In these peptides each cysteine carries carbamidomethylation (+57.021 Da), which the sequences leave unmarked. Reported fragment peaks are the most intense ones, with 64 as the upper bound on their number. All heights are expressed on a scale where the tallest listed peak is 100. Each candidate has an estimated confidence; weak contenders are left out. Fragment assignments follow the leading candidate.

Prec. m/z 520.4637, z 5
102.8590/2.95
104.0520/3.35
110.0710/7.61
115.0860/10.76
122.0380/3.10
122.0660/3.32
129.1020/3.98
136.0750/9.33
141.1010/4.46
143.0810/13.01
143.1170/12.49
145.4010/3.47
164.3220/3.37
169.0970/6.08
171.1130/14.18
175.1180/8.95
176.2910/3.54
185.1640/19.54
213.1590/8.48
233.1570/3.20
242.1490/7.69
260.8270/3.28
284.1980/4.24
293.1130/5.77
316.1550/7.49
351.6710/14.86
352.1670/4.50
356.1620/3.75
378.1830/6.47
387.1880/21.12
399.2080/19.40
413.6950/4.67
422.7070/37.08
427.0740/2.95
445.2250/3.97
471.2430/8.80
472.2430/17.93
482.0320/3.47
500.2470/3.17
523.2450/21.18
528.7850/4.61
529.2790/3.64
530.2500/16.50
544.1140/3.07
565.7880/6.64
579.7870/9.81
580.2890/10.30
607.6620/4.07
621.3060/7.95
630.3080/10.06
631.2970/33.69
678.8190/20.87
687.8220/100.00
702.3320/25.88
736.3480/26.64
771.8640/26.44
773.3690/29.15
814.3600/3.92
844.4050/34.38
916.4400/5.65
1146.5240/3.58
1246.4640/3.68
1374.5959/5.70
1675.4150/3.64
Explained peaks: 104.0520: immonium M, 110.0710: immonium H, 115.0860: AA-CO internal, 136.0750: immonium Y, 141.1010: PA-CO internal, 143.0810: AA internal, 143.1170: VA-CO internal, 169.0970: PA internal, 171.1130: VA internal, 175.1180: y1, 185.1640: IV-CO internal, 213.1590: IV internal, 242.1490: VAA internal, 284.1980: AIV internal, 293.1130: b2, 316.1550: y5++, 351.6710: y6++, 378.1830: y7-H2O++, 387.1880: y7++, 399.2080: y3, 422.7070: y8++, 472.2430: y9++, 523.2450: b8++, 528.7850: y10++, 530.2500: y4, 579.7870: b9++, 580.2890: b9++ isotope, 621.3060: b10-H2O++, 630.3080: b10++, 631.2970: y5, 678.8190: b11-H2O++, 687.8220: b11++, 702.3320: y6, 736.3480: b12++, 771.8640: b13++, 773.3690: y7, 844.4050: y8, 916.4400: b7
Candidate: YELHHHVEITDPAIVAAATMSHR
Assignment confidence: 0.99
Chemical formula: C114H176N34O34S
Matched intensity: 86%
Backbone bonds with an ion: 16 of 22
Order taken from the database: Y1-E2, L3-V7, S21-H22

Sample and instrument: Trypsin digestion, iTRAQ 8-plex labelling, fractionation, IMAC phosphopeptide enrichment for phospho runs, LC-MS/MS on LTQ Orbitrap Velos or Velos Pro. Sample conditions: organism: Phaeodactylum tricornutum; material: cells. Proteolysis: trypsin. What were the spectra measured on? LTQ Orbitrap Velos.